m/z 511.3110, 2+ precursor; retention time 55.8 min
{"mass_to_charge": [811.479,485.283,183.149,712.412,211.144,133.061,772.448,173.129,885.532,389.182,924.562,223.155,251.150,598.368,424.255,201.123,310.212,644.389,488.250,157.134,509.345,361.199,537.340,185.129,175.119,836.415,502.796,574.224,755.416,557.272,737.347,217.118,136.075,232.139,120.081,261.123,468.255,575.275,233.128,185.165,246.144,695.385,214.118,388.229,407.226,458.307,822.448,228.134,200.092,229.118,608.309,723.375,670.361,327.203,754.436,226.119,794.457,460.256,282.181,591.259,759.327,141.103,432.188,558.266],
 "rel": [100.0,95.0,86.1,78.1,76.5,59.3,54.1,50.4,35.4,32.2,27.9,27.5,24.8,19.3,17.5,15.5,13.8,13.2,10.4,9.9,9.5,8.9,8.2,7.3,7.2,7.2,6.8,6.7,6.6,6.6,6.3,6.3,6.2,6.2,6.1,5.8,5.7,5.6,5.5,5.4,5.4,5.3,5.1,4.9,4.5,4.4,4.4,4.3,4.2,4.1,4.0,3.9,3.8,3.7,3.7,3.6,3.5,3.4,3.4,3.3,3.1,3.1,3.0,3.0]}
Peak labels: [(175.119, "y1"), (183.149, "a2"), (211.144, "b2"), (214.118, "internal-VN"), (228.134, "internal-NL"), (232.139, "y2"), (310.212, "b3"), (327.203, "internal-LVN"), (388.229, "y4"), (407.226, "b4-NH3"), (424.255, "b4"), (468.255, "y5-NH3"), (485.283, "y5"), (502.796, "prec-NH3^2+"), (509.345, "a5"), (537.340, "b5"), (598.368, "y6"), (695.385, "y7-NH3"), (712.412, "y7"), (794.457, "y8-NH3"), (811.479, "y8"), (924.562, "y9")]
Potential peptides: {"PLVNLPGVGR": "99%"}
Modified residues: none
Elemental formula: C46H80N14O12
Precursor error: -0.6 ppm
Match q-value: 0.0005
Protein's organism: Aspergillus oryzae
Measured neutral mass: 1020.607 Da
Residues the ladder does not order: G7-V8

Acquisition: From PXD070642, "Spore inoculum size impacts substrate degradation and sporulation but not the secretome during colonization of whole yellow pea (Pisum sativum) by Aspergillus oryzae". The study covers Lathyrus oleraceus and Aspergillus oryzae RIB40. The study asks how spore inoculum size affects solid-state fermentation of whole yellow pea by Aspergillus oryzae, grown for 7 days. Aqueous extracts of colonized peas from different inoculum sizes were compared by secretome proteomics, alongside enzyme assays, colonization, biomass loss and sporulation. The sample: material: aqueous extract of colonized pea; time: 7 days; medium: whole yellow pea (solid-state fermentation). Proteolytic enzyme: trypsin. Instrument for these spectra: Orbitrap Exploris 480.